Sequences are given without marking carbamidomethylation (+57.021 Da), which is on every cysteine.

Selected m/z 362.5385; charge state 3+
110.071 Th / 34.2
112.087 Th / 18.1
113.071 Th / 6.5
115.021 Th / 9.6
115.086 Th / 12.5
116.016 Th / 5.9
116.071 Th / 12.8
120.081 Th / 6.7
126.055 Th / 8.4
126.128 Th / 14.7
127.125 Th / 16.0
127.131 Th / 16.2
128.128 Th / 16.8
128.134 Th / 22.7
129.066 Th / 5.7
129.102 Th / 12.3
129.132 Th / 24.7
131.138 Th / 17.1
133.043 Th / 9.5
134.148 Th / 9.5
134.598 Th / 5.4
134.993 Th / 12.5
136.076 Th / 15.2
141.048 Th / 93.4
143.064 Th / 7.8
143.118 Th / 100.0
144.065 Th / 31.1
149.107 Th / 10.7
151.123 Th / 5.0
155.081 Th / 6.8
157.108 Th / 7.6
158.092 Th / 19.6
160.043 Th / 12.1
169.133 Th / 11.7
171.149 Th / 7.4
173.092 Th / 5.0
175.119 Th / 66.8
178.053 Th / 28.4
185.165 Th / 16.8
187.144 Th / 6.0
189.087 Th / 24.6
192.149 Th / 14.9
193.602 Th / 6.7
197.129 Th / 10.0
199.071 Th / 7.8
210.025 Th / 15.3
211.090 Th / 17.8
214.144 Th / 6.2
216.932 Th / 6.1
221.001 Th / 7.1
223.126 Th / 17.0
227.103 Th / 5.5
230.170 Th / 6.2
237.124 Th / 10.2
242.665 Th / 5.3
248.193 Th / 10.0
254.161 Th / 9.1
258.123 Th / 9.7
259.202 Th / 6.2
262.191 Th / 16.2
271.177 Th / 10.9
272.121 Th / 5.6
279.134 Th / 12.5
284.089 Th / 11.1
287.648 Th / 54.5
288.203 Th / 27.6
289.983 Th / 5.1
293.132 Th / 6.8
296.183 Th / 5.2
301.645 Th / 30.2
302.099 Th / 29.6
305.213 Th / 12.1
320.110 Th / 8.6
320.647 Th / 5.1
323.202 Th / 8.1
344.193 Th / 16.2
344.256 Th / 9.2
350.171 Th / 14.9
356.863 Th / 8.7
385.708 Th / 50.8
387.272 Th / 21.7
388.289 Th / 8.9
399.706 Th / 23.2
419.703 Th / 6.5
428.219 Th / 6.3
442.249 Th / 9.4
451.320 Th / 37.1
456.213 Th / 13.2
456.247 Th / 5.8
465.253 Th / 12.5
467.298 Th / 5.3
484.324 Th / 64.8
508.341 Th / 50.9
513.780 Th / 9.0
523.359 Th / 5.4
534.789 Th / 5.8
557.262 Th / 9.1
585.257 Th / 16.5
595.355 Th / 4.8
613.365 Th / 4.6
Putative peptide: RRCEPVLR (prob. 99%)
Modified residues: only the fixed ones; Mass error: +1.2 ppm; Cleavages seen: 7 of 7; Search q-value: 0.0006; From protein: Frizzled-4 (Fzd4, Q61088); Taxon: Mus musculus; Measured neutral mass: 1084.594 Da; Stretches of unproven order: none
Assignments: 112.087 (immonium R-NH3) | 133.043 (immonium C(cam)) | 157.108 (b2(2+)) | 158.092 (y1-NH3) | 175.119 (y1) | 237.124 (b3(2+)) | 242.665 (y4(2+)) | 271.177 (y2-NH3) | 288.203 (y2) | 293.132 (b4-NH3(2+)) | 296.183 (b2-NH3) | 301.645 (b4(2+)) | 350.171 (b5(2+)) | 356.863 (prec-NH3(3+)) | 387.272 (y3) | 399.706 (b6(2+)) | 456.213 (b3-NH3) | 456.247 (b7(2+)) | 465.253 (y7(2+)) | 467.298 (y4-NH3) | 484.324 (y4) | 585.257 (b4-NH3) | 595.355 (y5-H2O) | 613.365 (y5)

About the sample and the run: Organisms in this study: Acyrthosiphon pisum and Mus musculus. Sample conditions: material: tissue membrane protein fraction (pooled TMT mix of six tissues); tmt channels: kidney, heart, brain, liver, brown adipose tissue, white adipose tissue (2 replicates each), tissue mixture; extract: SDC-ACE enriched de-palmitoylated peptides; method: TMTpro labelling, high pH RP fractionation, Orbitrap Exploris 480, HCD; fraction: high pH fraction 01. Protease for the digest: trypsin. Fragmentation was carried out by HCD.